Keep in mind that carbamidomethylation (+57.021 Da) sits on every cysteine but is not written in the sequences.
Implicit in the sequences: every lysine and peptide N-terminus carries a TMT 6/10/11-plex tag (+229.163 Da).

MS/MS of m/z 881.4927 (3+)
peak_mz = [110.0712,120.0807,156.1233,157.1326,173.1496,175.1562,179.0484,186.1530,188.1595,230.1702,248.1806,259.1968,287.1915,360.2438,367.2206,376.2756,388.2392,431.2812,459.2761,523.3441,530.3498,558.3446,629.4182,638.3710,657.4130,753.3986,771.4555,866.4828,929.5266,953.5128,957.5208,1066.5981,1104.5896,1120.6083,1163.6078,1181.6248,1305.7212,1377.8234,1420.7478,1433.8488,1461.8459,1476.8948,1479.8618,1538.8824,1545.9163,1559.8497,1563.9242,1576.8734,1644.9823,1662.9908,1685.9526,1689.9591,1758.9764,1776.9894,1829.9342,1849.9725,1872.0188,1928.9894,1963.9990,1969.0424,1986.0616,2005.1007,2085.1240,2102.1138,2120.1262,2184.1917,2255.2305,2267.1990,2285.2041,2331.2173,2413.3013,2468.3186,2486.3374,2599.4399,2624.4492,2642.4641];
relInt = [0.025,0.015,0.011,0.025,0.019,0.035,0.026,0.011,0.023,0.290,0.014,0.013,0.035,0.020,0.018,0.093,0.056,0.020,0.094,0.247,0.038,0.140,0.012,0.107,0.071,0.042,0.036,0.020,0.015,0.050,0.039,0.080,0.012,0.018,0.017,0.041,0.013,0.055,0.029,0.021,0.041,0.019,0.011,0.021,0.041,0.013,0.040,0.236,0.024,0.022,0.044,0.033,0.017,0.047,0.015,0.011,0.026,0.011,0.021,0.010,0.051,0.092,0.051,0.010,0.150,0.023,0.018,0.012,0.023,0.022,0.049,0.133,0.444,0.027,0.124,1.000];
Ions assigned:
120.0807: Imm-F
230.1702: whole tag
259.1968: a1
287.1915: b1
360.2438: a2
376.2756: y1
388.2392: b2
431.2812: a3
459.2761: b3
523.3441: y2
530.3498: a4
558.3446: b4
629.4182: a5
638.3710: y3
657.4130: b5
753.3986: y4
771.4555: b6
866.4828: y5
929.5266: a8
953.5128: y6
957.5208: b8
1066.5981: y7
1104.5896: b9
1163.6078: y8-H2O
1181.6248: y8
1433.8488: a10
1461.8459: b10
1538.8824: y9
1559.8497: b11-NH3
1576.8734: b11
1685.9526: y10
1689.9591: b12
1758.9764: b13-H2O
1776.9894: b13
1872.0188: y12
1969.0424: y13-NH3
1986.0616: y13
2005.1007: b15
2085.1240: y14
2102.1138: b16-H2O
2120.1262: b16
2184.1917: y15
2255.2305: y16
2267.1990: b17
2642.4641: prec
Sequences that fit:
  GTAVVNGEFKDLSLDDFK (prob. 99%)
PTMs: only the fixed ones
Elemental formula: C111[13C]12H195N24[15N]3O36
Precursor error: -0.3 ppm
Backbone bonds with an ion: 16 of 17
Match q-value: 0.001
From protein: Thioredoxin-dependent peroxide reductase, mitochondrial (PRDX3, P30048)
Residues: 74-91
Precursor neutral mass: 2641.456 Da

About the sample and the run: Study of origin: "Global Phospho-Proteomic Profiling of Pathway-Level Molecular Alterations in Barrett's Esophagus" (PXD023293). This sample is of Homo sapiens origin. Recorded for this sample: material: esophageal biopsy; multiplexed: Barrett's esophagus, paired adjacent normal and non-Barrett's control biopsies. The digesting enzyme was trypsin. Instrument | Q Exactive HF-X. Processing: isotope clusters collapsed and converted to charge 1; other peaks left as measured.